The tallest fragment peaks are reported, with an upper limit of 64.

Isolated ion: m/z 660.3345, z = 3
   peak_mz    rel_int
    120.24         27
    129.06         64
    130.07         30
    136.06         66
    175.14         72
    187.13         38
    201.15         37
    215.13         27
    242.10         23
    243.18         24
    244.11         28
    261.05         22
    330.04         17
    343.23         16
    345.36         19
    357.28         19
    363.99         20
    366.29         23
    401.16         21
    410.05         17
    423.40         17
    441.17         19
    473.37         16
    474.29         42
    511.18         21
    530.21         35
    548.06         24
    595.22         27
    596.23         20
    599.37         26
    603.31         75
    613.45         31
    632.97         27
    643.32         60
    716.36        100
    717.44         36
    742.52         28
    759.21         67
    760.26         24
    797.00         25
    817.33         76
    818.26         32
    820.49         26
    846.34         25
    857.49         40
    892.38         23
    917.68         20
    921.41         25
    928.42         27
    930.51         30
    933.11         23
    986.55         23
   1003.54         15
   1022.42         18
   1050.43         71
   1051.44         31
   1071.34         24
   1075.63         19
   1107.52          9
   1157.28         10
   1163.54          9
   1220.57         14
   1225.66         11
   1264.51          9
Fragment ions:
* 175.14 = y1 +R
* 401.16 = y3 +IL
* 530.21 = y4 +E
* 643.32 = y5 +L
* 742.52 = y6 +V
* 857.49 = y7 +D
* 986.55 = y8 +E
* 1220.57 = y10 +SM(ox)
* 187.13 = b2 +VS
* 343.23 = b3 +R
* 759.21 = b7
* 716.36 = b13-H2O++
* 846.34 = b8 or b15++
* 760.26 = b7 M+1
Proposed sequence: VSRGDMLSM(ox)EDVLEILR, probable, 95%
Modifications: oxidation on M9
Elemental formula: C82H143N23O29S2
Backbone bonds with an ion: 10 of 16
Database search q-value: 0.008
Neutral mass: 1977.982 Da
Order not shown by the fragments: V1-S2, G4-L7, S8-M9

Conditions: Enzyme used for proteolysis: trypsin. Spectra were recorded on Orbitrap Fusion using HCD fragmentation. Low-resolution MS/MS; allow 0.5 m/z on fragment masses.